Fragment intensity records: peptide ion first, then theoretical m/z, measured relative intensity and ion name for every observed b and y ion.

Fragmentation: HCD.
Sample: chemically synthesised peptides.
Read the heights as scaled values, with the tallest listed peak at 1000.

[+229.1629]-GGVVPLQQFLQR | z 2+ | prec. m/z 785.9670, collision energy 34
175.119 / 220 (y1)
287.192 / 90 (b1)
303.178 / 40 (y2)
344.213 / 120 (b2)
416.262 / 30 (y3)
443.282 / 630 (b3)
542.350 / 1000 (b4)
563.330 / 50 (y4)
639.403 / 10 (b5)
691.389 / 60 (y5)
752.487 / 130 (b6)
819.447 / 50 (y6)
880.545 / 130 (b7)
932.531 / 30 (y7)
1008.604 / 110 (b8)
1029.584 / 750 (y8)
1128.652 / 180 (y9)
1155.672 / 70 (b9)
1227.721 / 30 (y10)
1268.756 / 50 (b10)
1284.742 / 60 (y11)
1396.815 / 50 (b11)

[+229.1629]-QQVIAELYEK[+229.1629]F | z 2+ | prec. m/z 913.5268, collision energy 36
358.229 / 840 (b1)
486.287 / 1000 (b2)
523.344 / 580 (y2)
585.356 / 900 (b3)
652.387 / 270 (y3)
698.440 / 770 (b4)
769.477 / 320 (b5)
815.450 / 370 (y4)
830.987 / 360 (b10 2+)
898.520 / 570 (b6)
928.534 / 410 (y5)
1011.604 / 430 (b7)
1057.577 / 280 (y6)
1128.614 / 590 (y7)
1241.698 / 260 (y8)

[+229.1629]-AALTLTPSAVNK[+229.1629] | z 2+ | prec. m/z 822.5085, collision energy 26
301.207 / 190 (b1)
372.244 / 260 (b2)
376.276 / 120 (y1)
422.758 / 20 (y6 2+)
473.282 / 20 (y7 2+)
485.328 / 400 (b3)
490.319 / 200 (y2)
586.376 / 320 (b4)
589.387 / 80 (y3)
660.424 / 50 (y4)
699.460 / 400 (b5)
747.456 / 40 (y5)
800.508 / 1000 (b6)
844.509 / 940 (y6)
945.557 / 380 (y7)
984.593 / 30 (b8)
1055.630 / 30 (b9)
1058.641 / 170 (y8)
1154.698 / 60 (b10)
1159.688 / 250 (y9)
1268.741 / 30 (b11)
1272.772 / 100 (y10)
1343.810 / 80 (y11)

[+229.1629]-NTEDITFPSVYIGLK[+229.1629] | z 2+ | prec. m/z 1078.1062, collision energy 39
344.213 / 230 (b1)
376.276 / 480 (y1)
445.261 / 130 (b2)
489.360 / 150 (y2)
546.381 / 570 (y3)
574.303 / 160 (b3)
659.465 / 220 (y4)
689.330 / 1000 (b4)
802.414 / 260 (b5)
822.529 / 190 (y5)
903.462 / 310 (b6)
921.597 / 50 (y6)
1008.629 / 30 (y7)
1050.531 / 170 (b7)
1105.682 / 240 (y8)
1147.583 / 10 (b8)
1234.615 / 30 (b9)
1252.750 / 50 (y9)
1333.684 / 20 (b10)
1353.798 / 30 (y10)
1466.882 / 20 (y11)
1496.747 / 10 (b11)

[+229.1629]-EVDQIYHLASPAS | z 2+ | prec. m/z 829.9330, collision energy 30
274.140 / 260 (y3)
361.172 / 70 (y4)
543.783 / 290 (y10 2+)
557.790 / 1000 (b7 2+)
573.308 / 130 (b3)
614.332 / 580 (b8 2+)
649.851 / 630 (b9 2+)
682.352 / 70 (y7)
693.367 / 530 (b10 2+)
701.367 / 120 (b4)
777.412 / 160 (b12 2+)
814.451 / 270 (b5)
977.514 / 440 (b6)
1114.573 / 100 (b7)
1227.657 / 80 (b8)
1298.694 / 60 (b9)

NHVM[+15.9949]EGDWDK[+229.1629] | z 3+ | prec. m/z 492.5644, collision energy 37
246.155 / 30 (y2 2+)
249.610 / 50 (b4 2+)
252.109 / 430 (b2)
351.178 / 360 (b3)
376.276 / 1000 (y1)
491.303 / 940 (y2)
498.213 / 140 (b4)
627.255 / 70 (b5)
677.382 / 130 (y3)
684.277 / 40 (b6)
799.304 / 120 (b7)

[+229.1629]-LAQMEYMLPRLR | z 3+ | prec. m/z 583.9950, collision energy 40
175.119 / 760 (y1)
271.182 / 190 (y4 2+)
288.203 / 110 (y2)
327.724 / 100 (y5 2+)
343.254 / 320 (b1)
393.244 / 180 (y6 2+)
414.291 / 350 (b2)
444.304 / 30 (y3)
474.776 / 340 (y7 2+)
541.357 / 370 (y4)
542.350 / 1000 (b3)
604.818 / 70 (y9 2+)
654.441 / 120 (y5)
668.847 / 40 (y10 2+)
673.390 / 410 (b4)
704.365 / 170 (y11 2+)
731.891 / 80 (b10 2+)
785.481 / 120 (y6)
788.433 / 60 (b11 2+)
802.433 / 700 (b5)
948.545 / 90 (y7)
965.496 / 190 (b6)
1077.587 / 30 (y8)
1096.537 / 60 (b7)

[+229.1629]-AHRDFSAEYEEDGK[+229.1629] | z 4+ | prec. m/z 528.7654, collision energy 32
217.152 / 50 (y2 2+)
274.666 / 50 (y3 2+)
339.187 / 10 (y4 2+)
355.201 / 30 (b4 2+)
376.276 / 140 (y1)
381.863 / 30 (b8 3+)
433.297 / 530 (y2)
472.251 / 20 (b6 2+)
507.770 / 110 (b7 2+)
548.324 / 390 (y3)
572.291 / 1000 (b8 2+)
653.823 / 540 (b9 2+)
677.367 / 150 (y4)
718.344 / 490 (b10 2+)
782.865 / 100 (b11 2+)

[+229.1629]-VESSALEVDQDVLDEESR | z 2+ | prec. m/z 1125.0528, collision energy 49
175.119 / 790 (y1)
262.151 / 1000 (y2)
329.239 / 740 (b1)
391.194 / 260 (y3)
458.281 / 730 (b2)
520.236 / 640 (y4)
545.313 / 470 (b3)
632.345 / 780 (b4)
635.263 / 90 (y5)
703.382 / 850 (b5)
748.347 / 50 (y6)
816.466 / 370 (b6)
847.416 / 180 (y7)
945.509 / 340 (b7)